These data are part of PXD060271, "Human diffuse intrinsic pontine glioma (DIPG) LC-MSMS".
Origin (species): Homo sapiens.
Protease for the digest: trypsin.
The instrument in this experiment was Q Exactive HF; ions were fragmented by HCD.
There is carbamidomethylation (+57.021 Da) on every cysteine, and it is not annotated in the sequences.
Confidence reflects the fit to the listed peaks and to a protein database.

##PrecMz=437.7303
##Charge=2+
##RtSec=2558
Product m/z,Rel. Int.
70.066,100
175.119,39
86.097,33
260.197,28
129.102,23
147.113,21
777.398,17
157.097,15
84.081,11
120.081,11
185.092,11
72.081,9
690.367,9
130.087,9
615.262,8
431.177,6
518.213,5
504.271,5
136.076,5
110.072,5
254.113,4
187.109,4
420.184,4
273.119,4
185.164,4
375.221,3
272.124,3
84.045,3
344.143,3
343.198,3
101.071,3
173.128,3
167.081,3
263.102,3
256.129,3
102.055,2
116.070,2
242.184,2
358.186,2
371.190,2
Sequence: PSSVEDIK
Chance of being right: 0.99
Theoretical neutral mass: 873.4444 Da | Precursor error: +1.9 ppm | Matched intensity: 79% | Bonds covered: 7 of 7 | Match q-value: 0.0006 | Source protein: Nucleophosmin (NPM1, P06748) | Location: 241-248 | Organism: Homo sapiens | Measured neutral mass: 873.446 Da | Peptide ends: one end was not made by the enzyme
Peak assignments: imm P (70.066), imm V (72.081), imm E-H2O (84.045), imm K-NH3 (84.081), imm L/I (86.097), imm E (102.055), y1-H2O (129.102), y1-NH3 (130.087), y1 (147.113), a2 (157.097), b2-H2O (167.081), b2 (185.092), int(SV) (187.109), y2-H2O (242.184), b3-H2O (254.113), y2 (260.197), b3 (272.124), a4 (343.198), int(VED) (344.143), b4 (371.190), y3 (375.221), int(SVED) (431.177), y4 (504.271), b6 (615.262), y6 (690.367), y7 (777.398)